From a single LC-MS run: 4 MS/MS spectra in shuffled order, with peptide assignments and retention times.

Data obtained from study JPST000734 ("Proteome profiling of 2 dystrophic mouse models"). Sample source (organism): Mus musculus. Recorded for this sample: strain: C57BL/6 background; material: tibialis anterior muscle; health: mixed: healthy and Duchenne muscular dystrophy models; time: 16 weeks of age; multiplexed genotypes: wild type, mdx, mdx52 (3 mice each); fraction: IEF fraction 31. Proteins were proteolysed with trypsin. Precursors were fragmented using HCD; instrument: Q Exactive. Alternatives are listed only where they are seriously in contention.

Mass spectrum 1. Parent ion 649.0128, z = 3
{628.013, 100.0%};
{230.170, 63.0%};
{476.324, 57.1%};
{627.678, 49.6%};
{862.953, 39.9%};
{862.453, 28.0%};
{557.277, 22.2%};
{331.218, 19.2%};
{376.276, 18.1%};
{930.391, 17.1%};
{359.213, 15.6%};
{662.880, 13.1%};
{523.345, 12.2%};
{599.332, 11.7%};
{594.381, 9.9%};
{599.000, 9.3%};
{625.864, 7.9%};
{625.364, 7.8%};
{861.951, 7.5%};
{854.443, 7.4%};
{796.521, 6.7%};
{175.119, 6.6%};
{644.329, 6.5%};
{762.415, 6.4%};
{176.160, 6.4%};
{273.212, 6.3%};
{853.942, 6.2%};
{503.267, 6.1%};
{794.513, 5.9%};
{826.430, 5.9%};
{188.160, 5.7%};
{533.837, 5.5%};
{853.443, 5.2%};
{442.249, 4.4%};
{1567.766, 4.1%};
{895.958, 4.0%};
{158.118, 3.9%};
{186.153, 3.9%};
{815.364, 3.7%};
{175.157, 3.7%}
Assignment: (+229.16)-EM(+15.99)DEEDK(+229.16)AFK(+229.16)
Estimated confidence: 99%
What each peak is: 230.17 = cleaved tag, 331.22 = a1, 359.21 = b1, 376.28 = y1, 442.25 = b2-CH4SO, 476.32 = y4++, 523.35 = y2, 533.84 = y5++, 557.28 = b3-CH4SO, 594.38 = y3, 627.68 = precursor-CH4SO+++, 628.01 = precursor-CH4SO+++ iso1, 662.88 = y7++, 815.36 = b5-CH4SO, 930.39 = b6-CH4SO
Eluted at 30.6 min

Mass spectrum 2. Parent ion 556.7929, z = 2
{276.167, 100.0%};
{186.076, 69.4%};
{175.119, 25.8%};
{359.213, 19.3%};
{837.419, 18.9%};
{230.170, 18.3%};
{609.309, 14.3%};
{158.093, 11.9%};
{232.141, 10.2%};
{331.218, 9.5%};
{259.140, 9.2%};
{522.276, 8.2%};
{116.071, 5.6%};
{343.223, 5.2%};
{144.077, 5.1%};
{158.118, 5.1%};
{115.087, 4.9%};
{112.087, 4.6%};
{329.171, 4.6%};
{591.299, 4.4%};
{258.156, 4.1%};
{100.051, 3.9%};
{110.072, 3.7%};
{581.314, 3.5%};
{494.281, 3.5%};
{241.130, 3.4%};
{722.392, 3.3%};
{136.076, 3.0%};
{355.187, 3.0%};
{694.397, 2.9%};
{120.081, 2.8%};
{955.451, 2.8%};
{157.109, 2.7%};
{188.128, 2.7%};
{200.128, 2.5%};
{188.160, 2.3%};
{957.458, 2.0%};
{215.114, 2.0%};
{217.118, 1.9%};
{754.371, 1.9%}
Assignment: (+229.16)-EYSLDTR
Estimated confidence: 99%
What each peak is: 112.09 = imm(R-NH3), 136.08 = imm(Y), 157.11 = y1-H2O, 158.09 = y1-NH3, 175.12 = y1, 230.17 = cleaved tag, 258.16 = y2-H2O, 259.14 = y2-NH3, 276.17 = y2, 331.22 = a1, 359.21 = b1, 494.28 = a2, 522.28 = b2, 581.31 = a3, 609.31 = b3, 694.40 = a4, 722.39 = b4, 754.37 = y6, 837.42 = b5
Eluted at 29.2 min

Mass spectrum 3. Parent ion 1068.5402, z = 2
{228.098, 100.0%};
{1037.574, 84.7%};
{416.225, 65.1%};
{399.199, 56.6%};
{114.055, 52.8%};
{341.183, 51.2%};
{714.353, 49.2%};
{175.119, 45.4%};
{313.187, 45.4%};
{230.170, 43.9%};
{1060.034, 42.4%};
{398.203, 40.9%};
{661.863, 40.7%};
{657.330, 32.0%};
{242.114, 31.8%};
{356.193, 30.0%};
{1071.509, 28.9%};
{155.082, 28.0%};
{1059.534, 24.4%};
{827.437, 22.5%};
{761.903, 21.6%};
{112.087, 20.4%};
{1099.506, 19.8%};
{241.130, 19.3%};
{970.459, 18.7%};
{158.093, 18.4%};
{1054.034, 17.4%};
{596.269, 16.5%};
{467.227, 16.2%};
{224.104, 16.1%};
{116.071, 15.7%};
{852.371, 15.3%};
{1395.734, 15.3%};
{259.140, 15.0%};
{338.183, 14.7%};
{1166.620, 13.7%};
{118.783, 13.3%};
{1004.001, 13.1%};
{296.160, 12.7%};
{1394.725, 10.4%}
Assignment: (+42.01)-ANLGSEAEREPLLGPGSPGSR
Estimated confidence: 99%
What each peak is: 112.09 = imm(R-NH3), 114.06 = b1, 155.08 = GP internal, 158.09 = y1-NH3, 175.12 = y1, 224.10 = PGS-H2O internal, 228.10 = b2, 242.11 = PGS internal, 313.19 = a3, 341.18 = b3, 398.20 = b4, 399.20 = y4-NH3, 416.23 = y4, 467.23 = b5-H2O, 596.27 = b6-H2O, 657.33 = y7, 661.86 = y13++, 714.35 = y8, 761.90 = y15++, 827.44 = y9, 970.46 = b9, 1037.57 = y11, 1059.53 = precursor-H2O++, 1060.03 = precursor-NH3++, 1071.51 = a10, 1099.51 = b10, 1166.62 = y12
Eluted at 45.0 min

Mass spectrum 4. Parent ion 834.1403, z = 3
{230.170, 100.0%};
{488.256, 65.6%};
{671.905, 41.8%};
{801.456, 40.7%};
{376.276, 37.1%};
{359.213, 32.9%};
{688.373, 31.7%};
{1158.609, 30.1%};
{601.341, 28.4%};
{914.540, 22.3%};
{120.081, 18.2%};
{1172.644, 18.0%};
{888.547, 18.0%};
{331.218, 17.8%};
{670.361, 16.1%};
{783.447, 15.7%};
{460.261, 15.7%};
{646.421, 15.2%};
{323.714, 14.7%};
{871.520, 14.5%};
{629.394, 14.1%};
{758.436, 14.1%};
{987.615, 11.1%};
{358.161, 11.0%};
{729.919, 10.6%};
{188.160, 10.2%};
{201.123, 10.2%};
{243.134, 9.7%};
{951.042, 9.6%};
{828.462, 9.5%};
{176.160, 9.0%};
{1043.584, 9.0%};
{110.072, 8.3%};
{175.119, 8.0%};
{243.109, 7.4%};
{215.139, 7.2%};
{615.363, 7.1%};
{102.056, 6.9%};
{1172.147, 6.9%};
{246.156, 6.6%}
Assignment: (+229.16)-EEISLLEHEK(+229.16)ESELK(+229.16)
Estimated confidence: 99%
What each peak is: 102.06 = imm(E), 110.07 = imm(H), 201.12 = IS internal, 215.14 = EI-CO internal, 230.17 = cleaved tag, 243.13 = EI internal, 331.22 = a1, 359.21 = b1, 376.28 = y1, 460.26 = a2, 488.26 = b2, 601.34 = b3, 670.36 = b4-H2O, 688.37 = b4, 783.45 = b5-H2O, 801.46 = b5, 828.46 = precursor-NH3+++, 914.54 = b6, 1043.58 = b7
Eluted at 58.3 min